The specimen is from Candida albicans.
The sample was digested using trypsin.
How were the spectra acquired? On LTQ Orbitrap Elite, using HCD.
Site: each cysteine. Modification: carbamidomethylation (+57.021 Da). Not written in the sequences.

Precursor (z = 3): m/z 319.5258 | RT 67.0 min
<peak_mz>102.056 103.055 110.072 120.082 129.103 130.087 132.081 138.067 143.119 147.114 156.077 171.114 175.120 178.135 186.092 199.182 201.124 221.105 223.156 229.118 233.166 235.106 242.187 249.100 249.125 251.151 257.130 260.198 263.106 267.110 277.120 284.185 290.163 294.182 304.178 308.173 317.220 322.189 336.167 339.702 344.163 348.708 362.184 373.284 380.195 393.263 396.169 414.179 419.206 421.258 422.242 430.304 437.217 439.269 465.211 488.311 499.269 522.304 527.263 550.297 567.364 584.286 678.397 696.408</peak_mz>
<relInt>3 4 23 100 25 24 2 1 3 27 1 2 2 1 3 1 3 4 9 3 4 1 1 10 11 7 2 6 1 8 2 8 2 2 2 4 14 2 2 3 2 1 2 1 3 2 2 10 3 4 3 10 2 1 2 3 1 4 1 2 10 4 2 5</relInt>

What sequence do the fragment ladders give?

The neutral mass calculated from the precursor m/z 319.5258 and charge 3+ is 955.556 Da.

y series read C-terminus first; origin at water plus a proton (19.018):
y1 147.114: +128.096 = K
y2 260.198: +113.084 = L/I
y3 317.220: +57.022 = G
y4 430.304: +113.084 = L/I
y5 567.364: +137.060 = H
y6 696.408: +129.044 = E
Last y ion to MH+: 260.15 = possibly F + L/I

Combined: [gap 260.15]EHLGLK. These steps give only the mass of each gap. Read L as L or I.

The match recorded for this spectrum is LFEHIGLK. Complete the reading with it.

Gap 260.15 -> LF (260.152)
Total: 955.549 Da calculated, 955.556 Da from the precursor.

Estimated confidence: near certain
Identified fragments: immonium E 102.056; immonium H 110.072; immonium F 120.082; y_1-H2O 129.103; y_1-NH3 130.087; int IG-CO 143.119; y_1 147.114; int IG 171.114; int HI-CO 223.156; a_2 233.166; y_2-H2O 242.187; int EH-H2O 249.100; int FE-CO 249.125; int HI 251.151; y_2 260.198; int EH 267.110; int FE 277.120; y_5++ 284.185; int HIG 308.173; y_3 317.220; y_6-H2O++ 339.702; y_6++ 348.708; int EHI-H2O 362.184; int EHI 380.195; int FEH-H2O 396.169; int FEH 414.179; int HIGL 421.258; y_7++ 422.242; y_4 430.304; int EHIG 437.217; a_4 499.269; b_4 527.263; y_5 567.364; y_6-H2O 678.397; y_6 696.408